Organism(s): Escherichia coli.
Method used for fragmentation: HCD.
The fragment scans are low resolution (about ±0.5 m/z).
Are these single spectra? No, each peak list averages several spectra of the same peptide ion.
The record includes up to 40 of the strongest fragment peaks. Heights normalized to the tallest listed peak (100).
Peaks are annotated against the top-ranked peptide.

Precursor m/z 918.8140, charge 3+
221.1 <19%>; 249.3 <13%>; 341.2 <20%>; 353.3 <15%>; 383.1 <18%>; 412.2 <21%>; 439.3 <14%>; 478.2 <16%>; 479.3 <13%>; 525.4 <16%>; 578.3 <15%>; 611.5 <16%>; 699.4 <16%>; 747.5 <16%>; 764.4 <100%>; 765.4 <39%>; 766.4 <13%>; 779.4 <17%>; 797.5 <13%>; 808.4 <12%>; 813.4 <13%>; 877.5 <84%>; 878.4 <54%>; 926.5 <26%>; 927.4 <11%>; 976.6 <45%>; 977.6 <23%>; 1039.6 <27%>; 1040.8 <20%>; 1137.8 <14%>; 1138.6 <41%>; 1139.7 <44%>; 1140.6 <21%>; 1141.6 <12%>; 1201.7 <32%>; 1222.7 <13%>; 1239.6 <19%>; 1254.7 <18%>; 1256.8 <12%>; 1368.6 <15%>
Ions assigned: 353.3 is y3, 439.3 is y8^2+, 764.4 is y7, 765.4 is y7 13C, 779.4 is b7-H2O, 797.5 is b7, 808.4 is b14^2+, 877.5 is y8, 878.4 is y8 13C, 926.5 is b8, 927.4 is b8 13C, 976.6 is y9, 977.6 is y9 13C, 1039.6 is b9, 1138.6 is b10, 1139.7 is y10, 1140.6 is y10 13C, 1201.7 is b21^2+, 1222.7 is b11-NH3, 1239.6 is b11, 1254.7 is y11, 1368.6 is y12
Proposed sequence: DKYGL[Label:13C(6)]DVELVTFNDYVLPNEAL[Label:13C(6)]SK 99%
Molecular formula: C113[13C]12H192N28O41; Bond coverage: 12 of 23; Source protein: D-methionine-binding lipoprotein MetQ (metQ, P28635); Location: 55-78; Order taken from the database: D1-V7, P18-A21, L22-K24